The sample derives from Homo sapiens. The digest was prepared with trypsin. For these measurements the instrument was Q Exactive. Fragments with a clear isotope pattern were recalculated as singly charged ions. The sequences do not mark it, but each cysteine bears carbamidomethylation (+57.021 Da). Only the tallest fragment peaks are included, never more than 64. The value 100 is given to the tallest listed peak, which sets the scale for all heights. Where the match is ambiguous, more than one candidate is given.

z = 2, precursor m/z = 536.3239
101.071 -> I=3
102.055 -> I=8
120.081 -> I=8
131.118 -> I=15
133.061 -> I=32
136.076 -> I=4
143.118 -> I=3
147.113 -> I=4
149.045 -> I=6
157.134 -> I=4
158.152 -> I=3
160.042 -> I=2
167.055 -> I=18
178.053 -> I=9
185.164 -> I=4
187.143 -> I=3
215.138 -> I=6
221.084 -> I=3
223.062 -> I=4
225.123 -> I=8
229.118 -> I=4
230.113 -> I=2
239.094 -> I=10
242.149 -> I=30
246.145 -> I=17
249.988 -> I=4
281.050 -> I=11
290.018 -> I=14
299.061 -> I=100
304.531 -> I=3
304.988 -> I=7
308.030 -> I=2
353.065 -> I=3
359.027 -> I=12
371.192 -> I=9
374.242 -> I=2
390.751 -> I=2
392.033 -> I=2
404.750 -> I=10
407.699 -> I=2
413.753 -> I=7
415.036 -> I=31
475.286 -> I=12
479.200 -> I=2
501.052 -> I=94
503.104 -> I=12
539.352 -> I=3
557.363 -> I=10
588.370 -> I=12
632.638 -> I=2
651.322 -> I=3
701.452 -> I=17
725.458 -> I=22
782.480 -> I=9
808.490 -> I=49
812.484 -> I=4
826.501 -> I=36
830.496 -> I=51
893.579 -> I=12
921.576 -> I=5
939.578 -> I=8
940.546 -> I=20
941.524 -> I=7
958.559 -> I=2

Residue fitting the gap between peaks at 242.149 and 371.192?
The difference is 129.043, which corresponds to glutamate (E), residue mass 129.043.

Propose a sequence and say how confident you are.
IQEILTQVK [0.99]

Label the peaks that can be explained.
147.113 = y1 | 374.242 = y3 | 475.286 = y4 | 588.370 = y5 | 701.452 = y6 | 830.496 = y7 | 958.559 = y8 | 242.149 = b2 | 371.192 = b3 | 812.484 = y7-H2O | 940.546 = y8-H2O | 941.524 = y8-NH3 | 225.123 = b2-NH3 | 101.071 = immonium Q | 102.055 = immonium E

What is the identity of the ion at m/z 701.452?
m/z 701.452 represents y6, namely the last 6 residues (ILTQVK), charge 1+.

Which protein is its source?
Insulin-like growth factor 2 mRNA-binding protein 3 (IGF2BP3, O00425), residues 553 to 561.

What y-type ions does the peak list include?
y1, y3, y4, y5, y6, y7 and y8.